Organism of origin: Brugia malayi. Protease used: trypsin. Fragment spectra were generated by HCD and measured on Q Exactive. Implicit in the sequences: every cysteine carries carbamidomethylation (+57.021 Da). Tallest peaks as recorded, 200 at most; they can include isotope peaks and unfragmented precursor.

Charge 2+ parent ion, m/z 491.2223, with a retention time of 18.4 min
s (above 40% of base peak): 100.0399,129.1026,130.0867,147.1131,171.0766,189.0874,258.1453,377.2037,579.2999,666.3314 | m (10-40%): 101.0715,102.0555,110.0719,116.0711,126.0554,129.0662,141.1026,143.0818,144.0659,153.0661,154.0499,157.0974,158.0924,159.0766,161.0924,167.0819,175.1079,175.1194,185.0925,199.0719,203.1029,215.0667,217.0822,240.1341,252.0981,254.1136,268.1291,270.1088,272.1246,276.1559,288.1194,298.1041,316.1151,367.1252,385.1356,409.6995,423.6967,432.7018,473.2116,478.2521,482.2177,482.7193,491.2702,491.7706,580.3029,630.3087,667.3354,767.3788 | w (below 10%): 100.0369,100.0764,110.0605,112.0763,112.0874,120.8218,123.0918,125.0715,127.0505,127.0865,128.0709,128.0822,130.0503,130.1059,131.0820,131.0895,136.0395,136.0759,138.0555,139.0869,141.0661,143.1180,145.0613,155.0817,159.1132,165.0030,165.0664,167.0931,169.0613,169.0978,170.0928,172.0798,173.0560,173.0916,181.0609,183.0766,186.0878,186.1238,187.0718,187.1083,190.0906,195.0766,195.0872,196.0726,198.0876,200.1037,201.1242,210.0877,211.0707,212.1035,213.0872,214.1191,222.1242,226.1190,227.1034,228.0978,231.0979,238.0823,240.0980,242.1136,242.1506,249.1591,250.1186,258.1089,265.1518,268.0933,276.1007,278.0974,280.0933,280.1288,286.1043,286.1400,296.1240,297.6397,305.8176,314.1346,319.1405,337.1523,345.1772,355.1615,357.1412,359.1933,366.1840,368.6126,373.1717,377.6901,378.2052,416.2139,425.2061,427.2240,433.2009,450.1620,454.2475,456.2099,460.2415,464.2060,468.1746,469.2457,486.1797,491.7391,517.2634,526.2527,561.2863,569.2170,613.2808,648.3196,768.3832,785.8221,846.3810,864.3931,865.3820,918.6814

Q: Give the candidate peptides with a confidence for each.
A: {"[+42.0106]-GDTSTTTEK": "99%"}

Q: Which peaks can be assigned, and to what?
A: 100.04 -> b1, 102.06 -> Imm-E, 129.10 -> y1-H2O, 130.09 -> y1-NH3, 130.11 -> y1-H2O isotope, 131.09 -> y1-NH3 isotope, 147.11 -> y1, 161.09 -> int(TS-CO), 171.08 -> int(TS-H2O), 172.08 -> int(TS-H2O) isotope, 175.11 -> int(TT-CO), 185.09 -> int(TT-H2O), 187.07 -> a2, 189.09 -> int(TS), 190.09 -> int(TS) isotope, 199.07 -> int(DT-H2O), 203.10 -> int(TT), 213.09 -> int(TE-H2O), 215.07 -> b2, 217.08 -> int(DT), 231.10 -> int(TE), 258.15 -> y2-H2O, 276.16 -> y2, 288.12 -> a3, 298.10 -> b3-H2O, 316.12 -> b3, 359.19 -> y3-H2O, 377.20 -> y3, 378.21 -> y3 isotope, 385.14 -> b4-H2O, 432.70 -> y8-H2O++, 433.20 -> y8-H2O++ isotope, 460.24 -> y4-H2O, 478.25 -> y4, 482.22 -> precursor-H2O++, 482.72 -> precursor-H2O++ isotope, 486.18 -> b5-H2O, 561.29 -> y5-H2O, 579.30 -> y5, 580.30 -> y5 isotope, 648.32 -> y6-H2O, 666.33 -> y6, 667.34 -> y6 isotope, 767.38 -> y7, 768.38 -> y7 isotope, 864.39 -> y8-H2O, 865.38 -> y8-NH3

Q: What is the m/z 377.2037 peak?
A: The ion y3 gives the peak at m/z 377.2037; it corresponds to the last 3 residues (TEK), charge 1+.

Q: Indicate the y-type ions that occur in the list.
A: y1, y2, y3, y4, y5, y6 and y7.

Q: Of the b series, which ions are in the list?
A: b1, b2 and b3.